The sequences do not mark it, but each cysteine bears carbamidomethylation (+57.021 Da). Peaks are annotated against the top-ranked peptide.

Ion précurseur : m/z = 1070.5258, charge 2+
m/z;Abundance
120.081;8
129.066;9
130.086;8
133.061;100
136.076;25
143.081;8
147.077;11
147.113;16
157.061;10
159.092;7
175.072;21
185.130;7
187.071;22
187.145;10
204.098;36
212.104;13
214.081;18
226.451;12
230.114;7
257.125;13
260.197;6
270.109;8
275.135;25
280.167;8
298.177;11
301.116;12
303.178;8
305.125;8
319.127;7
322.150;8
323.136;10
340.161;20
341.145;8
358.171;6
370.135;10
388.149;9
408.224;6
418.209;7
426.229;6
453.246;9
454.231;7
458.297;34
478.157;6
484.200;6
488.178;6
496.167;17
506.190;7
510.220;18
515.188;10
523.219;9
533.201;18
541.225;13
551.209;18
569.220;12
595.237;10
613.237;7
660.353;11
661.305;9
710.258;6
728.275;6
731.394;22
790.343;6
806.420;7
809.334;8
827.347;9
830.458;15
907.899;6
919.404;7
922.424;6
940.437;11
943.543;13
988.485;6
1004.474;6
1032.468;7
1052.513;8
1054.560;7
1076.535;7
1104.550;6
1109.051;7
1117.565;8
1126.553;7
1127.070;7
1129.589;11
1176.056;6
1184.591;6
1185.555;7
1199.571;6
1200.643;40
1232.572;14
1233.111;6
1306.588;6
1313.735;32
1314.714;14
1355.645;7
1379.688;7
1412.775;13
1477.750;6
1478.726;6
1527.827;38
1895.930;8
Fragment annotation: 147.11 is y1 +K, 260.20 is y2 +I, 458.30 is y4 +PT, 660.35 is y6 +SD, 731.39 is y7 +A, 830.46 is y8 +V, 943.54 is y9 +L, 1200.64 is y11 +EQ, 1313.74 is y12 +I, 1412.78 is y13 +V, 1527.83 is y14 +D, 613.24 is b6, 728.28 is b7 +D, 827.35 is b8 +V, 940.44 is b9 +I, 130.09 is y1-NH3, 1054.56 is y10-NH3, 496.17 is b5-H2O, 595.24 is b6-H2O, 710.26 is b7-H2O, 809.33 is b8-H2O, 922.42 is b9-H2O, 270.11 is internal-DGP
Putative peptide: EDGPDVDVIEQLVASDPTIK
Confidence in the match: strong
Runners-up: nothing close
Modified residues: none | Calculated monoisotopic mass: 2139.0583 Da | Precursor mass error: -9.9 ppm | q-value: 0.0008 | Observed mass: 2139.037 Da | Order not shown by the fragments: E1-V6, E10-Q11, S15-D16, P17-T18

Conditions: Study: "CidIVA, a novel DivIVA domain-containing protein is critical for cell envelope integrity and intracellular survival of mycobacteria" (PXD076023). Sample details: organism: Mycobacterium smegmatis; material: cell lysate immunoprecipitate; treatment: anti-FLAG pull-down; time: 12 h growth. Enzyme: trypsin. Instrument used: orbitrap. Fragmentation used: HCD.